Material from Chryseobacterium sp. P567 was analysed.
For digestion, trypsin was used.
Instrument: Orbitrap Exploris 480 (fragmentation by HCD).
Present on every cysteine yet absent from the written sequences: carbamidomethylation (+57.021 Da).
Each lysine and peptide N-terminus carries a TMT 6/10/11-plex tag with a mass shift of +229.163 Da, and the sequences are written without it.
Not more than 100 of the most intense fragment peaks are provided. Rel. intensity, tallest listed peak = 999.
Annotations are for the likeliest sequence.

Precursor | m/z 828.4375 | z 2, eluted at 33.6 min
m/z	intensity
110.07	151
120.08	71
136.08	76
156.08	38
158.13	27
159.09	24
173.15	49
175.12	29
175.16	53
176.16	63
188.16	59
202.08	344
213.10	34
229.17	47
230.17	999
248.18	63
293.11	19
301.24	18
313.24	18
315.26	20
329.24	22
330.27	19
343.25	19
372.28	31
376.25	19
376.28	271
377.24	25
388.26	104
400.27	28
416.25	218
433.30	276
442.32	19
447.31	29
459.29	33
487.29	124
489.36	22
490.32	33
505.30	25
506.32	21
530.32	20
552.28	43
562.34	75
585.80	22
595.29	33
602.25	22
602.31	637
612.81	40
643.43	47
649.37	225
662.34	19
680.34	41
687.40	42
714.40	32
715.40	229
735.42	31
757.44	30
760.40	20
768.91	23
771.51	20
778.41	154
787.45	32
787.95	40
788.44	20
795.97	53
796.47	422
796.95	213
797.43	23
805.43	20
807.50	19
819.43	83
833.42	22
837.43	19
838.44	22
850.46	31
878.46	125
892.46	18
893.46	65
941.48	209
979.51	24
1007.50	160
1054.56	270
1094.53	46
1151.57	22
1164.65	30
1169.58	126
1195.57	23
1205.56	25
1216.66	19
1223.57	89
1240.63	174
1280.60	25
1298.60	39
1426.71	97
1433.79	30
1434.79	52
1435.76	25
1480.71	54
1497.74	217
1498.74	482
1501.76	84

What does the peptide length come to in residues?
Residue count: 10.

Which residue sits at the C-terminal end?
Lysine [K].

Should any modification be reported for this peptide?
No, none.

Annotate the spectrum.
230.17 [tag ion], 602.31 [b3], 433.30 [y2], 376.28 [y1], 1054.56 [y7], 715.40 [b4], 649.37 [y4], 416.25 [b1], 941.48 [y6], 1240.63 [y9], 1007.50 [b6], 778.41 [y5], 1169.58 [y8], 878.46 [b5], 487.29 [b2], 388.26 [a1], 1223.57 [b8], 819.43 [precursor-H2O^2], 136.08 [immonium Y], 562.34 [y3], 1094.53 [b7], 687.40 [a4], 459.29 [a2], 850.46 [a5], 1280.60 [b9], 1205.56 [b8-H2O], 979.51 [a6], 159.09 [immonium W], 1151.57 [y8-H2O], 760.40 [y5-H2O], 293.11 [int(YE)]

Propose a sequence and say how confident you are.
WADLYESEGK
Match probability: 99%

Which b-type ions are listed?
b1, b2, b3, b4, b5, b6, b7, b8 and b9.

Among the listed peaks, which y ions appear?
y1, y2, y3, y4, y5, y6, y7, y8 and y9.

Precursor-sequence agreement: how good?
The computed m/z is 828.4377; the error is therefore -0.2 ppm.